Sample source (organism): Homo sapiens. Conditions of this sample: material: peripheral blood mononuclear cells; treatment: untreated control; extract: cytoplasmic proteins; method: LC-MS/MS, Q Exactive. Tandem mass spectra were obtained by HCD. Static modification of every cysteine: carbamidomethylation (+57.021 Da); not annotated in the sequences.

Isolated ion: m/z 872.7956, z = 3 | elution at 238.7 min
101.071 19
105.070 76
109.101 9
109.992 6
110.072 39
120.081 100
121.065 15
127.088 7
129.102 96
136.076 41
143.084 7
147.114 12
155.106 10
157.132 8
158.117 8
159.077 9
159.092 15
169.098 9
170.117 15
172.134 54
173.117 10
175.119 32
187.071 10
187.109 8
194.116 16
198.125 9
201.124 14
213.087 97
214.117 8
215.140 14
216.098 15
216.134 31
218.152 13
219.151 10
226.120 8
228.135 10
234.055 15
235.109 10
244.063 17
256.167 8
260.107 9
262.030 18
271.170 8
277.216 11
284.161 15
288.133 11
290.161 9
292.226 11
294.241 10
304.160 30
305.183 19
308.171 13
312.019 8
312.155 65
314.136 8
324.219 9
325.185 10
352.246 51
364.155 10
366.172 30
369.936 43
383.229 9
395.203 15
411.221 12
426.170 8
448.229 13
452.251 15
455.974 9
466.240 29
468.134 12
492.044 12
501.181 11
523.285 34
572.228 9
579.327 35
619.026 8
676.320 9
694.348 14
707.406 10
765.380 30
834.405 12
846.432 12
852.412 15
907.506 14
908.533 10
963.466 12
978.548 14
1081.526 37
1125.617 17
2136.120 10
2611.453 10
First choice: GIHSAIDASQTPDVVFASILAAFSKA (99%)
Elemental formula: C118H186N30O37
Theoretical neutral mass: 2615.3595 Da
Mass error: +2.1 ppm
Bonds covered: 15 of 25
Species: Homo sapiens
Precursor neutral mass: 2615.365 Da
Identified fragments:
218.152: y2
305.183: y3
452.251: y4
523.285: y5
707.406: y7
978.548: y10
1125.617: y11
308.171: b3
395.203: b4
466.240: b5
579.327: b6
290.161: b6++
694.348: b7
765.380: b8
852.412: b9
1081.526: b11
201.124: y2-NH3
448.229: b5-H2O
834.405: b9-H2O
963.466: b10-NH3
846.432: b17-H2O++
312.155: internal PDV
314.136: internal TPD
411.221: internal PDVV
101.071: immonium Q
110.072: immonium H
120.081: immonium F